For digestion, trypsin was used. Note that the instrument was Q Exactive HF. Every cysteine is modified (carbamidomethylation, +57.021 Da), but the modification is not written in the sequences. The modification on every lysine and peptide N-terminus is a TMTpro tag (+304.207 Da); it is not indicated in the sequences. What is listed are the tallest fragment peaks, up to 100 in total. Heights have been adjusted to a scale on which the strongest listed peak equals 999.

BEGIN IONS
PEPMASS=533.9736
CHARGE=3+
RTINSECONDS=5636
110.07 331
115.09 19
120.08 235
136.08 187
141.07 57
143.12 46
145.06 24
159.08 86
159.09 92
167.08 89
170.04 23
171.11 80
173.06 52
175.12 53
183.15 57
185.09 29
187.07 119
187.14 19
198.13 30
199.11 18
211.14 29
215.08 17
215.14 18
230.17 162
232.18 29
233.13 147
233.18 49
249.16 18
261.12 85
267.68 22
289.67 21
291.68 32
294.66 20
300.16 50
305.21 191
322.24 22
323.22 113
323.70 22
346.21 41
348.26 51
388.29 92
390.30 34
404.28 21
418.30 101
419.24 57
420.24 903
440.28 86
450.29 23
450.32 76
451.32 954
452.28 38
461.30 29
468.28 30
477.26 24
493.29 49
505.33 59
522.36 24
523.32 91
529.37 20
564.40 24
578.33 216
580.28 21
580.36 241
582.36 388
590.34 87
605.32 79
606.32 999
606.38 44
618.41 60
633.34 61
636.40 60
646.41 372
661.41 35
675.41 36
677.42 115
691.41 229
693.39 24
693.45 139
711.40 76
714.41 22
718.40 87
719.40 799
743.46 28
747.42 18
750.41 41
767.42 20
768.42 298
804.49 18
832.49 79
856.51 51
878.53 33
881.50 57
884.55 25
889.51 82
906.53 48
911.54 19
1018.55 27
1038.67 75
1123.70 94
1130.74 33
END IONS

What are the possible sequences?
DWILGEMK
How sure: almost certain

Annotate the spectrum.
143.12 = internal-LG-CO, 159.08 = internal-GE-CO, 159.09 = immonium W, 171.11 = internal-LG, 187.07 = internal-GE, 291.68 = y2++, 300.16 = internal-LGE, 305.21 = cleaved tag, 420.24 = b1+, 451.32 = y1+, 578.33 = a2+, 582.36 = y2+, 606.32 = b2+, 691.41 = a3+, 693.39 = y3-H2O+, 711.40 = y3+, 719.40 = b3+, 750.41 = y4-H2O+, 768.42 = y4+, 804.49 = a4+, 832.49 = b4+, 881.50 = y5+, 889.51 = b5+, 1018.55 = b6+

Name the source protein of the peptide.
NADH dehydrogenase [ubiquinone] flavoprotein 1, mitochondrial (Ndufv1, A0A8I6ALF5), residues 74 to 81.

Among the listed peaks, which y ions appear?
y1, y2, y3, y4 and y5.